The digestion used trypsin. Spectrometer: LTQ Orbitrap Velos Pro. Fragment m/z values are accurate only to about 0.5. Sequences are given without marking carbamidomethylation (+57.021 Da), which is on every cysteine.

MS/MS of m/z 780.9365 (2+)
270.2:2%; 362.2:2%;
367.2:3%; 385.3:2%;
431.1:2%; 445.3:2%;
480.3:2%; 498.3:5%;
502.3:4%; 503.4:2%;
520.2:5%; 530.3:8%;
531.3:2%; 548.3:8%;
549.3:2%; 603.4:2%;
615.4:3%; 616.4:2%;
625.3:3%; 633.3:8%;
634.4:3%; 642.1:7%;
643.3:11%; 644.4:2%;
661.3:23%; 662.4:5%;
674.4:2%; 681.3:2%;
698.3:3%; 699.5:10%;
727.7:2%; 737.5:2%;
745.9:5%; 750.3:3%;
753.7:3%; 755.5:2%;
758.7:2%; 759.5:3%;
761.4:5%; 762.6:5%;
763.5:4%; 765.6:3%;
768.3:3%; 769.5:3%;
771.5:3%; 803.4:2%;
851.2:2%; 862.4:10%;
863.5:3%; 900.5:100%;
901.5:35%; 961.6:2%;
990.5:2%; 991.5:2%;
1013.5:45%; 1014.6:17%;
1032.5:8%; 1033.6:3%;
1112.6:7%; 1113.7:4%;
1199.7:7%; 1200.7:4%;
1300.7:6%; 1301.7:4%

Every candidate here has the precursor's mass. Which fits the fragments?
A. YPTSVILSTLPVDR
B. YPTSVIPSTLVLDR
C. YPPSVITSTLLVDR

Selected: B, YPTSVIPSTLVLDR. The b and y ions that match come to 9 for A, 13 for B and 7 for C.

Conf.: 0.99
Assignments:
362.2  b3
385.3  y3-H2O
431.1  b4-H2O
502.3  y4
503.4  y4 13C
520.2  a5
530.3  b5-H2O
531.3  b5-H2O 13C
548.3  b5
549.3  b5 13C
615.4  y5
633.3  a6
643.3  b6-H2O
644.4  b6-H2O 13C
661.3  b6
662.4  b6 13C
698.3  y6-H2O
699.5  y13++
900.5  y8
901.5  y8 13C
1013.5  y9
1014.6  y9 13C
1112.6  y10
1113.7  y10 13C
1199.7  y11
1200.7  y11 13C
1300.7  y12
1301.7  y12 13C